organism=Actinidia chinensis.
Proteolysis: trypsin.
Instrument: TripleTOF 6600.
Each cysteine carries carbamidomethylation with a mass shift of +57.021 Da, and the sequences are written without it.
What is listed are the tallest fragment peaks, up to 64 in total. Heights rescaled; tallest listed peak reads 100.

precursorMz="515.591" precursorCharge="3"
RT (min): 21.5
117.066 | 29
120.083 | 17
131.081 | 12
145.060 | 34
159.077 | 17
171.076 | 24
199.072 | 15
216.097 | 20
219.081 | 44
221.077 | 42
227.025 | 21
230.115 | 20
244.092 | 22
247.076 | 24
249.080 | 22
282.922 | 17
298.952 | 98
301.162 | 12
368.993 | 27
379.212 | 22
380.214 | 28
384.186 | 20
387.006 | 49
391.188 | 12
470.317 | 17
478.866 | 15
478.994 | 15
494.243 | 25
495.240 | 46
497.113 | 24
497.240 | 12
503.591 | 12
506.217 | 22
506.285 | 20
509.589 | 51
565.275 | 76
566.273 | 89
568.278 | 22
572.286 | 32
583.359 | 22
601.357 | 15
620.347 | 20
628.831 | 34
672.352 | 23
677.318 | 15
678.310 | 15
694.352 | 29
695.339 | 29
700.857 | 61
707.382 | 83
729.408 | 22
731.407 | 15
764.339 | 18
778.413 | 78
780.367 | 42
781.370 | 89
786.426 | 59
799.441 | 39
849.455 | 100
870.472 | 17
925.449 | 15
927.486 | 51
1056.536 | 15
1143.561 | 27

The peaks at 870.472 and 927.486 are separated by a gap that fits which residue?
Measured gap 57.014 versus residue mass 57.021: a match to glycine (G).

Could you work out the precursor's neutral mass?
It comes to 1543.751 Da, via (m/z − 1.00728) × 3.

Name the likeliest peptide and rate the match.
{"GSGSLSEGASESLHVK": "99%"}

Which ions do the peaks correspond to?
583.359 y5
799.441 y7
870.472 y8
927.486 y9
1056.536 y10
1143.561 y11
572.286 y11²⁺
628.831 y12²⁺
672.352 y13²⁺
700.857 y14²⁺
145.060 b2
384.186 b5-H2O
117.066 a2
509.589 parent-H2O³⁺
216.097 internal-GAS

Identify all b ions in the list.
b2.

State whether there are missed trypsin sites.
Zero missed sites.